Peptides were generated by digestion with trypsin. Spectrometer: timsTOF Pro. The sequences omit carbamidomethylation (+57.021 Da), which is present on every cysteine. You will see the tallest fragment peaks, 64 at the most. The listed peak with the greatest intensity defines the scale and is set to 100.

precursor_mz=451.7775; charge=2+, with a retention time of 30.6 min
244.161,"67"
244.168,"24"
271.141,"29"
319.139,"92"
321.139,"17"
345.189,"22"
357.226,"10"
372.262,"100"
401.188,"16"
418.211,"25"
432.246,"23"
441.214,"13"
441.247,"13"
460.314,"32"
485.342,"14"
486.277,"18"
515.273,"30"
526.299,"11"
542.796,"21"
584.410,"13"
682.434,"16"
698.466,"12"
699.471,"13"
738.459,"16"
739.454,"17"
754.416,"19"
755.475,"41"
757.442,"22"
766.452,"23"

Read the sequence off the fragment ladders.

A precursor at m/z 451.7775 with charge 2+ means a neutral mass of 901.540 Da.

For the y series, read from the C-terminus and start from water plus a proton (19.018):
y2 244.168: +225.150 = a gap that fits K + P (order open)
y3 372.262: +128.094 = K
y4 485.342: +113.080 = L/I
y5 584.410: +99.068 = V
y6 698.466: +114.056 = N
y7 755.475: +57.009 = G
From the end of the y ladder to the whole peptide (MH+): 147.07 = F

b ladder, starting at 1.007 for a proton, read from the N-terminus:
b ion 319.139: +318.132 = residues left unassigned
b ion 418.211: +99.072 = V

Combined: FGNVLK[gap 225.150]. These steps give only the mass of each gap. L = Leu or Ile.

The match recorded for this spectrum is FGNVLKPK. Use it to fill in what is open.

- PK: calculated 225.148, observed 225.150
Total: 901.539 Da calculated, 901.540 Da from the precursor.

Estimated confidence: near certain
Explained peaks:
372.26  y3
319.14  b3
755.48  y7
271.14  internal GNV
418.21  b4
244.17  y2
401.19  b4-17
738.46  y7-17
485.34  y4
584.41  y5
698.47  y6